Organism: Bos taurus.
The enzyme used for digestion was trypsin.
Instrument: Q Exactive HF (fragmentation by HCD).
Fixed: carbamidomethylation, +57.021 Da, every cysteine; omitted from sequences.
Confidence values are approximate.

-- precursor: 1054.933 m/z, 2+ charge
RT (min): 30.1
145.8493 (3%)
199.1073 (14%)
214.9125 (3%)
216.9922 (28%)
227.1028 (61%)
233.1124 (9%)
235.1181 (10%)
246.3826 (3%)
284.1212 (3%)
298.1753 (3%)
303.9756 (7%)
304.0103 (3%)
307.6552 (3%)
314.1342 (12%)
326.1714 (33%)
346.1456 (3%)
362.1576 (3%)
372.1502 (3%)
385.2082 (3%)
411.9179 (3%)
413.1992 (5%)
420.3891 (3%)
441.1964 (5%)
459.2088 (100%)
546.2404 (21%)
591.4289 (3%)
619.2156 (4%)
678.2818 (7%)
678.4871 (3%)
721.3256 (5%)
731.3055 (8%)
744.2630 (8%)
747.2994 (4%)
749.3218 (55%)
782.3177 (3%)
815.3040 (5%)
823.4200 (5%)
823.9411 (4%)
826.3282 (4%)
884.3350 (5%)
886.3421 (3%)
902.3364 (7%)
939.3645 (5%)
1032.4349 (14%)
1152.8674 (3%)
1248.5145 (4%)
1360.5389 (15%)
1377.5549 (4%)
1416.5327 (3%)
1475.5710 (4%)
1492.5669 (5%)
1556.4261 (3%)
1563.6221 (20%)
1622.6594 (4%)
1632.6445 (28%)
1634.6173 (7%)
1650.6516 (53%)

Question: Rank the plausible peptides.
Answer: HPEGQEAPGESEEDASPEVD
Confidence: firm

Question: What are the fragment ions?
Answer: 459.21 is y4 | 227.10 is internal-PE | 749.32 is b7 | 1650.65 is b16 | 326.17 is internal-PEV | 1632.64 is b16-H2O | 546.24 is y5 | 1563.62 is b15 | 1360.54 is y13 | 1032.43 is b10 | 199.11 is internal-PE-CO | 314.13 is internal-SPE | 235.12 is b2 | 233.11 is y2 | 731.31 is b7-H2O | 678.28 is b6 | 441.20 is y4-H2O | 1492.57 is b14 | 721.33 is a7 | 1248.51 is b12 | 1377.55 is b13 | 1622.66 is a16 | 1475.57 is b14-NH3 | 782.32 is b15++ | 362.16 is y3

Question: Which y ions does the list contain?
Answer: y2, y3, y4, y5 and y13.